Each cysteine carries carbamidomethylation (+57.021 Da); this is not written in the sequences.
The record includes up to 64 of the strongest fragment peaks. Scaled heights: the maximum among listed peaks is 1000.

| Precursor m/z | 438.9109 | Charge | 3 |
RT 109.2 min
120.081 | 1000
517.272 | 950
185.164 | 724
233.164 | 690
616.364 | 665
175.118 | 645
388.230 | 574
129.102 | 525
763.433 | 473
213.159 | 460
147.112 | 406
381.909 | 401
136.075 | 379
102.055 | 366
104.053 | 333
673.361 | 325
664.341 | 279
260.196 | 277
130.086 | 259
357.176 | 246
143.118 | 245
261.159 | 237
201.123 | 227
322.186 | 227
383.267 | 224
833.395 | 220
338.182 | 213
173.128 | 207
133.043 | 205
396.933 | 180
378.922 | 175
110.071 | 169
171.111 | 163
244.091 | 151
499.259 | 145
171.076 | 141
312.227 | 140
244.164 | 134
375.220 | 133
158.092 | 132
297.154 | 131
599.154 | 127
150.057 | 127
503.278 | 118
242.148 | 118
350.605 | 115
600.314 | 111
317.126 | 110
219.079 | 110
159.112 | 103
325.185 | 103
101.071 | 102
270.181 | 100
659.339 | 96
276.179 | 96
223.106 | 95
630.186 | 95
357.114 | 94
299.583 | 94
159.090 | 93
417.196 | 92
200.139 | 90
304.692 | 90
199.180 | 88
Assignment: VLVAVCGVEGGVR
ID confidence: 99%
Mods: only the fixed ones | Formula: C56H99N17O17S | Calculated mass: 1313.7126 Da | Share of listed intensity explained: 34% | Backbone bonds with an ion: 8 of 12 | Organism: Homo sapiens | Observed mass: 1313.711 Da
Fragment annotation: 517.272 y5, 185.164 a2, 175.118 y1, 388.230 y4, 213.159 b2, 102.055 imm E, 673.361 y7, 383.267 b4, 833.395 y8, 133.043 imm C(cam), 244.091 int EGG, 499.259 y5-H2O, 312.227 b3, 158.092 y1-NH3, 317.126 int VCG, 270.181 int VAV, 417.196 y8++

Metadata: The sample derives from Homo sapiens. Sample details: material: colorectal tissue, microdissected cells (FFPE); clinical group: cancer. Digest: trypsin. Fragment ions were generated by HCD.